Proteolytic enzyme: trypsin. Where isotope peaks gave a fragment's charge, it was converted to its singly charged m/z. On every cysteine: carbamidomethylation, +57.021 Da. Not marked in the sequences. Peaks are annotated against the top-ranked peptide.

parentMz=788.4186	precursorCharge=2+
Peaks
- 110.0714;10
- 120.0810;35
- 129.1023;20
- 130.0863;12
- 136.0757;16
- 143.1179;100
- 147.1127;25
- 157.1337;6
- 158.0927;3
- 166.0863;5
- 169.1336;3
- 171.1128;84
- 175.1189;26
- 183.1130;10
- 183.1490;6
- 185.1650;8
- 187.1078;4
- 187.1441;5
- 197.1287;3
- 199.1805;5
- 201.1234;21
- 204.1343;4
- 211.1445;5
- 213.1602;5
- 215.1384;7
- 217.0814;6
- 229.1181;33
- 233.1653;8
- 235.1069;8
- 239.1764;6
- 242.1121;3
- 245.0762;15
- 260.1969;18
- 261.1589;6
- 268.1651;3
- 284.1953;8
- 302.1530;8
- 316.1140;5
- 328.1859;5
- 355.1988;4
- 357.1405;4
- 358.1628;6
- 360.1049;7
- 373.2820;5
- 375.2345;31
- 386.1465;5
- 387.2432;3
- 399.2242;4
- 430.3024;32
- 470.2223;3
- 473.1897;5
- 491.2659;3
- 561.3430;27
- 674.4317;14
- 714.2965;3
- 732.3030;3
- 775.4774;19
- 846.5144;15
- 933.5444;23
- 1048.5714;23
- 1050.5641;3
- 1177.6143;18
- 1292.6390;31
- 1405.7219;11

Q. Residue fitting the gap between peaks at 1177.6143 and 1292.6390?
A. The two peaks differ by 115.0247; this matches aspartate (D), residue mass 115.0269.

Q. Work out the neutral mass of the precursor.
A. Applying (m/z − 1.00728) × 2 yields 1574.823 Da.

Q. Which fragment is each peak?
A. a2 (143.1179) | b2 (171.1128) | int LD (229.1181) | y4 (430.3024) | y12 (1292.6390) | y5 (561.3430) | y1 (147.1127) | y10 (1048.5714) | y9 (933.5444) | int LD-CO (201.1234) | y1-H2O (129.1023) | y7 (775.4774) | y11 (1177.6143) | y2 (260.1969) | int DE (245.0762) | y8 (846.5144) | y6 (674.4317) | y1-NH3 (130.0863) | y13 (1405.7219) | b3 (284.1953) | int VL-CO (185.1650) | int LMG (302.1530) | int TL (215.1384) | int DED (360.1049) | int LDE (358.1628) | int DE-CO (217.0814) | int VL (213.1602) | y3 (373.2820) | int VLD (328.1859) | int LDED (473.1897) | int TL-CO (187.1441) | b4 (399.2242) | int TL-H2O (197.1287)

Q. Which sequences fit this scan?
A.
  AVLDEDSATLMGLLK (99%)

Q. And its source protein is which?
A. SFRICE_002659 (SFRICE_002659, A0A2H1W5M2, Spodoptera frugiperda), residues 546 to 560; it is shared, with other genes numbering 1.

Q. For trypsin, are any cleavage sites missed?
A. Zero.

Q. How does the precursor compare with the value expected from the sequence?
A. The calculated value is m/z 788.4186, and the resulting error is +0.1 ppm.

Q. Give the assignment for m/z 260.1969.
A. That peak, m/z 260.1969, is y2: the last 2 residues (LK), charge 1+.